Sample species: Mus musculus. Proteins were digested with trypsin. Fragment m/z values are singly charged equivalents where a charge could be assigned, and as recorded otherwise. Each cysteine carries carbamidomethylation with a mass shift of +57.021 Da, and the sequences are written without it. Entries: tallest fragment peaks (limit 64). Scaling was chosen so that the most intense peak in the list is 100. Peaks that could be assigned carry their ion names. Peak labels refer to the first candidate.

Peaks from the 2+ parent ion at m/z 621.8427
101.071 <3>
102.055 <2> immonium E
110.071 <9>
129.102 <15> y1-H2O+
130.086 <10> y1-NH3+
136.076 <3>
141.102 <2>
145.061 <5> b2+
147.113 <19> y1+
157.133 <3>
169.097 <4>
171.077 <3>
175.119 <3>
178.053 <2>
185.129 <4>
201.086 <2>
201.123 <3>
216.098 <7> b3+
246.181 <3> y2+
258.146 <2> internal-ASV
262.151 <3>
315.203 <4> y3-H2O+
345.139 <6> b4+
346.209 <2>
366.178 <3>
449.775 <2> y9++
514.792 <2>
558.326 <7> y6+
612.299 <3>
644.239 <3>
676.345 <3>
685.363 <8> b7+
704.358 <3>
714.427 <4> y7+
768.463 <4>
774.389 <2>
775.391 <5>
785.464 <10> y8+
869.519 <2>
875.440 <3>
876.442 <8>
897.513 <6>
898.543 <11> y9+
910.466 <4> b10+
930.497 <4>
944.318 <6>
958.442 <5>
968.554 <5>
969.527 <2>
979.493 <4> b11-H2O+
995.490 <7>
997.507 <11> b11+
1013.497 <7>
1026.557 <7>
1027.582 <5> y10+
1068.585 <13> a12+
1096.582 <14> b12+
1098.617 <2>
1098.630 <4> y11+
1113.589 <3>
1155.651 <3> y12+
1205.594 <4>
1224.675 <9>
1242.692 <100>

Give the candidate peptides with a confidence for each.
SGAELARPGASVK [near certain]

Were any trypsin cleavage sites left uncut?
Count: 0.

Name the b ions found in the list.
b2, b3, b4, b7, b10, b11 and b12.

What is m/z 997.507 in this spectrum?
The signal at m/z 997.507 corresponds to b11+, namely the first 11 residues (SGAELARPGAS), charge 1+.